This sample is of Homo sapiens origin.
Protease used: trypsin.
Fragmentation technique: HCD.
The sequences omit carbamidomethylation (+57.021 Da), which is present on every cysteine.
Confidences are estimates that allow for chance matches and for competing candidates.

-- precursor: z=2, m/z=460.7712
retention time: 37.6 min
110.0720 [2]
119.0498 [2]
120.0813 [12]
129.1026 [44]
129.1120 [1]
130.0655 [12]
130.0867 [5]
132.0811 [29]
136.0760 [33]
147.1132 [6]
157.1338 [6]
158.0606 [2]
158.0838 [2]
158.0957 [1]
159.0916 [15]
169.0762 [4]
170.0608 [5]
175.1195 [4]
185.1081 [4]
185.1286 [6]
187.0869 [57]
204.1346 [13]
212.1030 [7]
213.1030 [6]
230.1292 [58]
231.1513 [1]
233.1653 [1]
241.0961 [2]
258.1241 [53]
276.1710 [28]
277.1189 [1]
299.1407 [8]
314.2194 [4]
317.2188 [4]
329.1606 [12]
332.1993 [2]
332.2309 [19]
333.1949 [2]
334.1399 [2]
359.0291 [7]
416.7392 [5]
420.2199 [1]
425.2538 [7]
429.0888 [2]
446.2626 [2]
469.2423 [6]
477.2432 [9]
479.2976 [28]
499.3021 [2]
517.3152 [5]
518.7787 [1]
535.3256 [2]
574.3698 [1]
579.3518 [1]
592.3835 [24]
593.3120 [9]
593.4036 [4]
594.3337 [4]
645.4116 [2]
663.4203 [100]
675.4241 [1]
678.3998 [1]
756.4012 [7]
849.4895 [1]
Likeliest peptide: AWAIFKGK - 90%; AWALFKGK - 10%
The sequence fits with Ile and with Leu.
Modifications: none
Theoretical neutral mass: 919.5280 Da
Bond coverage: 7 of 7
Observed mass: 919.528 Da
Residues whose order the peaks leave open: none
Ions assigned, taking the likeliest candidate:
imm(F) 120.0813
y1-H2O 129.1026
y1-NH3 130.0867
y1 147.1132
int. AI-CO 157.1338
imm(W) 159.0916
int. AI 185.1286
y2 204.1346
a2 230.1292
b2 258.1241
int. FK 276.1710
y3-H2O 314.2194
b3 329.1606
int. AIF 332.1993
y3 332.2309
int. FKG 333.1949
y7-NH3++ 416.7392
y7++ 425.2538
y4 479.2976
y5 592.3835
y6 663.4203